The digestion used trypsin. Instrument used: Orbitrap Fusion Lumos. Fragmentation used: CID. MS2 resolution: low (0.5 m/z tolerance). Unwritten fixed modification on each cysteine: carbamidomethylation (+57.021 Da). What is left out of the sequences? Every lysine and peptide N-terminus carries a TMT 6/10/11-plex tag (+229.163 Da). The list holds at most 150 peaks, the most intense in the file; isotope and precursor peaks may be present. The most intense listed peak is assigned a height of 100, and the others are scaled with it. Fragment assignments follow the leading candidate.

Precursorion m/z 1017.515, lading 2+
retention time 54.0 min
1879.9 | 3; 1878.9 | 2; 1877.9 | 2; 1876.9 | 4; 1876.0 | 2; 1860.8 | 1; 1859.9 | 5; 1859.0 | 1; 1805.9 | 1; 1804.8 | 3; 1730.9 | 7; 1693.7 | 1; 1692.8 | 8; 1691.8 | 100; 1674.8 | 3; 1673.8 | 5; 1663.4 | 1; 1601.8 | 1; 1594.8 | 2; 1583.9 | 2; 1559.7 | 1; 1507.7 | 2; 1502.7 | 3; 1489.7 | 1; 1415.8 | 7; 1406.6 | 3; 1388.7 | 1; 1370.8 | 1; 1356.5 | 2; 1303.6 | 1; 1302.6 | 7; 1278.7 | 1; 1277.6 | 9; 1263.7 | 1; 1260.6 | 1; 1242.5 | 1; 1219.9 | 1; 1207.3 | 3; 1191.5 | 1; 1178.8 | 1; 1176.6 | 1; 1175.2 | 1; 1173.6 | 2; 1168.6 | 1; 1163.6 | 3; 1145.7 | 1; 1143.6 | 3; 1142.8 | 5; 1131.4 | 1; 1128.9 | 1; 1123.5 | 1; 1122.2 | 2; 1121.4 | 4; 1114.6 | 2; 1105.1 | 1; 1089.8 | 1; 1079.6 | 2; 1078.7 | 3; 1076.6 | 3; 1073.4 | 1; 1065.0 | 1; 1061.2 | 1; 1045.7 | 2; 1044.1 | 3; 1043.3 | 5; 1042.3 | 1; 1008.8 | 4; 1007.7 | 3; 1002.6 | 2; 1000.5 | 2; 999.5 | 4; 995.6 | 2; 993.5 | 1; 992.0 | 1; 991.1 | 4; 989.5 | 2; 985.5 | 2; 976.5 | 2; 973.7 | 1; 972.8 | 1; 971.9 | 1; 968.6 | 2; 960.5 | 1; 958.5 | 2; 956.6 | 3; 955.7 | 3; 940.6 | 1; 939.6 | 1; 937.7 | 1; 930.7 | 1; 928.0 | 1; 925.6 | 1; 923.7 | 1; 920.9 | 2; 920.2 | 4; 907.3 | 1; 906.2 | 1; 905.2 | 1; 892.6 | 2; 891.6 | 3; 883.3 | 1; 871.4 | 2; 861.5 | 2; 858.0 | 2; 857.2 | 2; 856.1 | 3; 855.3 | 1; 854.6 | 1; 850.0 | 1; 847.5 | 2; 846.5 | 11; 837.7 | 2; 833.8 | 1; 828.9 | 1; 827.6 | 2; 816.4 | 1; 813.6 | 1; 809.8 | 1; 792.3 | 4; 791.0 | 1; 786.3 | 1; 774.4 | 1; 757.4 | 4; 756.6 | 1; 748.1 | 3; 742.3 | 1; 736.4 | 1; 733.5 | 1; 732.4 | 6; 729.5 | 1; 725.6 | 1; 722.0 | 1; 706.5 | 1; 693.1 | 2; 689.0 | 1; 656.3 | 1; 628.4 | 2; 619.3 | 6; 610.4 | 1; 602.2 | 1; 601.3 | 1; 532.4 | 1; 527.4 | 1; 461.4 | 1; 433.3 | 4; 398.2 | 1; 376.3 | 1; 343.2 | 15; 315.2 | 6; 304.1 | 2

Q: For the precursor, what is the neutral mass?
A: In daltons, 2033.015, from (m/z − 1.00728) × 2.

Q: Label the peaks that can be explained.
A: 304.1 [y2+]; 433.3 [y3+]; 619.3 [y5+]; 732.4 [y6+]; 861.5 [y7+]; 989.5 [y8+]; 1076.6 [y9+]; 1163.6 [y10+]; 1277.6 [y11+]; 1406.6 [y12+]; 1594.8 [y14+]; 1691.8 [y15+]; 846.5 [y15++]; 343.2 [b1+]; 757.4 [b5+]; 871.4 [b6+]; 1173.6 [b9+]; 1302.6 [b10+]; 1415.8 [b11+]; 1502.7 [b12+]; 1730.9 [b14+]; 1859.9 [b15+]; 1673.8 [y15-H2O+]; 315.2 [a1+]; 733.5 [y6+ iso1]; 1278.7 [y11+ iso1]; 1303.6 [b10+ iso1]; 1692.8 [y15+ iso1]; 1860.8 [b15+ iso1]

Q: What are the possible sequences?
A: IPSTENSSQEISVEER (confidence 0.99)

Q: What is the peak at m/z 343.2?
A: m/z: 343.2 | Ion: b1+ | Description: the first residue (I), charge 1+

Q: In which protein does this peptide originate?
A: Msx2-interacting protein (SPEN, Q96T58), residues 2405 to 2420.